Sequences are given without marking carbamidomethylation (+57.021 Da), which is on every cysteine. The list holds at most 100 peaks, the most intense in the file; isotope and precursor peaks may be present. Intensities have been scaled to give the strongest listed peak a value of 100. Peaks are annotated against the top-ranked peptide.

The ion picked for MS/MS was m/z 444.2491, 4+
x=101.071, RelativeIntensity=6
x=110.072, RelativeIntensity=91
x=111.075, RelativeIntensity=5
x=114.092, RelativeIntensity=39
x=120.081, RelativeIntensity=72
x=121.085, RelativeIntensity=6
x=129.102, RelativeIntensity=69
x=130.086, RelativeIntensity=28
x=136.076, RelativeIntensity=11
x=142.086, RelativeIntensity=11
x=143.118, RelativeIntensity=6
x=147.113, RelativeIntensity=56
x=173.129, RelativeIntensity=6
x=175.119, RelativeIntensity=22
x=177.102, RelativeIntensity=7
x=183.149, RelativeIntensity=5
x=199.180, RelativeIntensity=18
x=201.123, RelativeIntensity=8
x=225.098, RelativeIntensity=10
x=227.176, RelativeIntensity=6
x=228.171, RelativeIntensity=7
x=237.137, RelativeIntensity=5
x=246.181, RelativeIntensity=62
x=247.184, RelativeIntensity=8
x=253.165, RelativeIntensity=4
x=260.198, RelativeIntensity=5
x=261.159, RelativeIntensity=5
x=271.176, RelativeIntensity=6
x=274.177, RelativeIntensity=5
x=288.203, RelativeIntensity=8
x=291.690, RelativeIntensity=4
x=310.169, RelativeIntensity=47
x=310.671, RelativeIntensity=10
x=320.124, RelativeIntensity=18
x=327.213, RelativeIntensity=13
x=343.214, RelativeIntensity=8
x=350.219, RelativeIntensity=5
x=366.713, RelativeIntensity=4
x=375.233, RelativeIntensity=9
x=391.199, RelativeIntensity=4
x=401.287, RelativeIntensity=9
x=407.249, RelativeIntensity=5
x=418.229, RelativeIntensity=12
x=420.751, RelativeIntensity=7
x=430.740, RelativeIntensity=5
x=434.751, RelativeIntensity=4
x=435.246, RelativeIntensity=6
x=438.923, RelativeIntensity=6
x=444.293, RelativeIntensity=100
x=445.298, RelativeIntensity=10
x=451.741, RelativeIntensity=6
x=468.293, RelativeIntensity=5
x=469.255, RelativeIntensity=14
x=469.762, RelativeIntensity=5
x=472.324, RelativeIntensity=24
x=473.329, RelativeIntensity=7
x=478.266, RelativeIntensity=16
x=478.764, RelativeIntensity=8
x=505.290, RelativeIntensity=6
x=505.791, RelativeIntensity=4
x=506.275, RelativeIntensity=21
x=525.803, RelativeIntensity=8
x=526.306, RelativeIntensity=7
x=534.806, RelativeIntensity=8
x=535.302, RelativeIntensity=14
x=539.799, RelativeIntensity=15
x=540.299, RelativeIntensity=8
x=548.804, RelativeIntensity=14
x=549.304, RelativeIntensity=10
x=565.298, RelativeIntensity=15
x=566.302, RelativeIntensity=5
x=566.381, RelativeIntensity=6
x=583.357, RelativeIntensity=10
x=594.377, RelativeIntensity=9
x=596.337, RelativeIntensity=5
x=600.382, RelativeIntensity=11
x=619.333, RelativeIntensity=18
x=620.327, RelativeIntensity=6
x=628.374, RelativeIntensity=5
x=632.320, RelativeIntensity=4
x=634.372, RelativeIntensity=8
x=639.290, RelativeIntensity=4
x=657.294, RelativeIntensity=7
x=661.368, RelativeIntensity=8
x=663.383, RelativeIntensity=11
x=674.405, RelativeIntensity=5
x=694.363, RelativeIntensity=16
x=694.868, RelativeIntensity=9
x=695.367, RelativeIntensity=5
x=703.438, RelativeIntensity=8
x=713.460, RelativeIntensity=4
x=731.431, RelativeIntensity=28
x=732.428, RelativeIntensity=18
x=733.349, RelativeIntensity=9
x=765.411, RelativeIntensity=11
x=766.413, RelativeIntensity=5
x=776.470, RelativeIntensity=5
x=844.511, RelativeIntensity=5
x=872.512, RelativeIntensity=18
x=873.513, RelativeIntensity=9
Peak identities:
147.11 → y(1) +K
246.18 → y(2) +V
418.23 → y(4) +GD
565.30 → y(5) +F
765.41 → y(7) +SL
451.74 → y(8)^2 +H
142.09 → b(1) +(fo)-L
468.29 → b(4) +GLR
872.51 → b(8)
505.29 → b(9)^2 +H
548.80 → b(10)^2 +S
129.10 → y(1)-H2O
130.09 → y(1)-NH3
228.17 → y(2)-H2O
539.80 → b(10)-H2O^2
596.34 → b(11)-H2O^2
114.09 → a(1)
844.51 → a(8)
173.13 → int. SL-CO
201.12 → int. SL
225.10 → int. HS
261.16 → int. LF
320.12 → int. FGD
327.21 → int. GLR
110.07 → imm. H
120.08 → imm. F
111.08 → imm. H isotope
121.09 → imm. F isotope
247.18 → y(2) isotope
505.79 → b(9)^2 isotope
540.30 → b(10)-H2O^2 isotope
549.30 → b(10)^2 isotope
566.30 → y(5) isotope
766.41 → y(7) isotope
873.51 → b(8) isotope
Ranking:
  (fo)-LGLRPGIHHSLFGDVK, very likely, 85%
PTMs: formylation on the N-terminus | Monoisotopic mass: 1772.9686 Da | Mass error: -0.7 ppm | Share of listed intensity explained: 49% | Species: Homo sapiens | Neutral mass: 1772.967 Da | Order not shown by the fragments: G2-R4, P5-H8, G13-D14

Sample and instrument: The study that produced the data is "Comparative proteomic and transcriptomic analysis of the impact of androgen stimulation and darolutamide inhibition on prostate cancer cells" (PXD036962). In terms of species, the sample is from Homo sapiens. Androgen-sensitive VCaP prostate cancer cells were stimulated with the synthetic androgen R1881 and treated with the AR antagonist darolutamide, and profiled by label-free proteomics at two time points. The study compares protein responses with transcript responses to androgen stimulation and AR inhibition. The sample: strain: VCaP; material: prostate cancer cell line. Digestion of the proteins employed trypsin. The instrument was Q Exactive Plus, and the fragmentation method was HCD.